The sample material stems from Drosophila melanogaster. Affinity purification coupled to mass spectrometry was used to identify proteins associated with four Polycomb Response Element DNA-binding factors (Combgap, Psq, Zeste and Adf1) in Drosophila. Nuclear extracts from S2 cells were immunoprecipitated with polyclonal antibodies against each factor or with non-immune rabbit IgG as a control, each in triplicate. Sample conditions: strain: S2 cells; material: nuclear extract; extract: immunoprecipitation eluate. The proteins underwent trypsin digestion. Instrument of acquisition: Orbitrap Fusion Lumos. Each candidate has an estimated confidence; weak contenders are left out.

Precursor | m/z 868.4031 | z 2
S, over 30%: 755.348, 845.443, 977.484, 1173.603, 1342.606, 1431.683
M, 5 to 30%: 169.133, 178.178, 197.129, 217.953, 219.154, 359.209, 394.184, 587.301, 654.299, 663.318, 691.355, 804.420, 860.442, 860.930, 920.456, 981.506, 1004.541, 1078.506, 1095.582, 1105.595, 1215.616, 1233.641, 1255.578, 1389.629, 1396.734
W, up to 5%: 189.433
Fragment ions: 654.299 -> y5, 755.348 -> y6, 981.506 -> y8, 1095.582 -> y9, 1255.578 -> y10, 1342.606 -> y11, 394.184 -> b3
Sequence: VFM[Oxidation]SC[Carbamidomethyl]NLITGM[Oxidation]FQR
Estimated confidence: highly likely, 90%
Other candidates: none close
PTMs: oxidation on M3, carbamidomethylation on C5 and oxidation on M11 | Chemical formula: C74H118N20O22S3 | Monoisotopic mass: 1734.7892 Da | Matched intensity: 22% | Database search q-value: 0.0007 | From protein: Elongation factor 1-gamma (eEF1gamma, Q9NJH0) | Precursor neutral mass: 1734.792 Da | Order taken from the database: V1-M3, G10-R14